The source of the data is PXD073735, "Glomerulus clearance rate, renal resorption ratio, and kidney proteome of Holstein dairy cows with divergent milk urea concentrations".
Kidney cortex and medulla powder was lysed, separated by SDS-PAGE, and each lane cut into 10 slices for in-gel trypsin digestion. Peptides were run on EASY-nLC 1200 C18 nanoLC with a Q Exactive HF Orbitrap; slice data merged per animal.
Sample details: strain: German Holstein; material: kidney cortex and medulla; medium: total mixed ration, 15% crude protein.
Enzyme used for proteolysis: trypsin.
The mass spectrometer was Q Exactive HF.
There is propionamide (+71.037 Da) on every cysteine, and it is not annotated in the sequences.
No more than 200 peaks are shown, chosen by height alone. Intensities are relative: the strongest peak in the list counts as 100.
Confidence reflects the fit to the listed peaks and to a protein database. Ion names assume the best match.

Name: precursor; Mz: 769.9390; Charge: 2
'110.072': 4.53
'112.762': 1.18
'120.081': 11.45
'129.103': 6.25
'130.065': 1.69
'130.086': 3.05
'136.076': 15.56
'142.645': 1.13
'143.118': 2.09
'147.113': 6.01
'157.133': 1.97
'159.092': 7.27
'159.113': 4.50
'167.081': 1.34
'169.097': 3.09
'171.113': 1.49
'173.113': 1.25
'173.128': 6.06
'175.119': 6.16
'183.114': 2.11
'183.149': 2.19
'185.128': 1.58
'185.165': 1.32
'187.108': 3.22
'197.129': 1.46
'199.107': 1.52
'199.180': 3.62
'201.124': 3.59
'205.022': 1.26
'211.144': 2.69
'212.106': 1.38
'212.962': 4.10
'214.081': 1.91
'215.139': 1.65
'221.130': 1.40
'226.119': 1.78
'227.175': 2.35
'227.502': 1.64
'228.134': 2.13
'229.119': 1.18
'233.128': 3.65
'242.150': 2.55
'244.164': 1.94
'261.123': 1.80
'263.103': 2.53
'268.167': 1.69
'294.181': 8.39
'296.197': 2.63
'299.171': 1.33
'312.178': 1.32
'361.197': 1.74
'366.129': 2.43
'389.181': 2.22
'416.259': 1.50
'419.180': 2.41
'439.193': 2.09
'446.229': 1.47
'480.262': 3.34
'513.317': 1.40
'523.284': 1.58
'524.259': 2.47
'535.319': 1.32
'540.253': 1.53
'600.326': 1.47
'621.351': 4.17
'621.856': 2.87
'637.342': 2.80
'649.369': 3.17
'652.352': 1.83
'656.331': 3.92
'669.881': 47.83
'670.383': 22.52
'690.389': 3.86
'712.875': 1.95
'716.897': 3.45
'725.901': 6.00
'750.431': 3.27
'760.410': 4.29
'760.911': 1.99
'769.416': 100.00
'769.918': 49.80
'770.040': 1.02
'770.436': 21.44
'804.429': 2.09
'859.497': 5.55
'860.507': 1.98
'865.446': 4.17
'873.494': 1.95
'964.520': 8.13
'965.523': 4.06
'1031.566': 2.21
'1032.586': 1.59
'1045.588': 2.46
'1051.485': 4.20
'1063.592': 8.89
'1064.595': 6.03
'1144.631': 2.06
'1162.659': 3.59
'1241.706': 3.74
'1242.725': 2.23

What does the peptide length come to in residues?
Residue count: 13.

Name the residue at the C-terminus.
K = lysine.

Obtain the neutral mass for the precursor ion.
The value is 1537.863 Da, the product of (m/z − 1.00728) and 2.

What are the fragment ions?
147.113 y1 | 294.181 y2 | 480.262 y3 | 690.389 y5 | 804.429 y6 | 1031.566 y8 | 1144.631 y9 | 1241.706 y10 | 621.351 y10 2+ | 669.881 y11 2+ | 201.124 b2 | 129.103 y1-H2O | 130.086 y1-NH3 | 183.114 b2-H2O | 173.128 a2 | 649.369 int PPLNLN | 120.081 immonium F | 159.092 immonium W | 621.856 y10 2+ iso1 | 670.383 y11 2+ iso1

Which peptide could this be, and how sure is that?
{"LSPPLNLNPLWFK": "99%"}

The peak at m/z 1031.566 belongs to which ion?
The peak at m/z 1031.566 is assigned to y8, which represents the last 8 residues (NLNPLWFK), charge 1+.

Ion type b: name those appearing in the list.
b2.